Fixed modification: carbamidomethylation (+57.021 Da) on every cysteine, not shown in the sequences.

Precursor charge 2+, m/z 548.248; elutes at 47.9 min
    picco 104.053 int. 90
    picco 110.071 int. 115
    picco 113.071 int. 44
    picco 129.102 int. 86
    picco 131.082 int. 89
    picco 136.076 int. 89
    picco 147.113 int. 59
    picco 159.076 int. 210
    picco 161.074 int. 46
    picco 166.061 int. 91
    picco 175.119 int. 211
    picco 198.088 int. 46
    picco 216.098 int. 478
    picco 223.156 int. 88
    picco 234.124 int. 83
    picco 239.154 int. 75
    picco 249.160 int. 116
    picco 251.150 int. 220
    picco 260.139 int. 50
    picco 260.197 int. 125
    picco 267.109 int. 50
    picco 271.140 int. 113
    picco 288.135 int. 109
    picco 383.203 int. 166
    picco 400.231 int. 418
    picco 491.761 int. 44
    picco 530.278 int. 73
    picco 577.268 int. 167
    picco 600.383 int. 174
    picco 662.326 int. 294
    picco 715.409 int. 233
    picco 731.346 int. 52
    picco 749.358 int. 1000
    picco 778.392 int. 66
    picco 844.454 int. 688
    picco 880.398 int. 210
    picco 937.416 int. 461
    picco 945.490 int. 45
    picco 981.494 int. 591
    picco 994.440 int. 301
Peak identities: 104.053 imm. M, 131.082 a2, 159.076 b2, 175.119 y1, 198.088 b3-H2O, 216.098 b3, 383.203 y3-NH3, 400.231 y3, 530.278 y4-NH3, 662.326 y5, 731.346 y6-H2O, 749.358 y6, 880.398 y7, 937.416 y8, 994.440 y9
Interpretation: TGGMSDFPQR (very high)
Intensity explained: 53%; Cleavages seen: 7 of 9; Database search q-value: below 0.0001; Measured neutral mass: 1094.481 Da

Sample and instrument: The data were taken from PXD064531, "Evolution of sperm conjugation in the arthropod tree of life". Protease for the digest: trypsin. Acquisition was done on Orbitrap Fusion Lumos.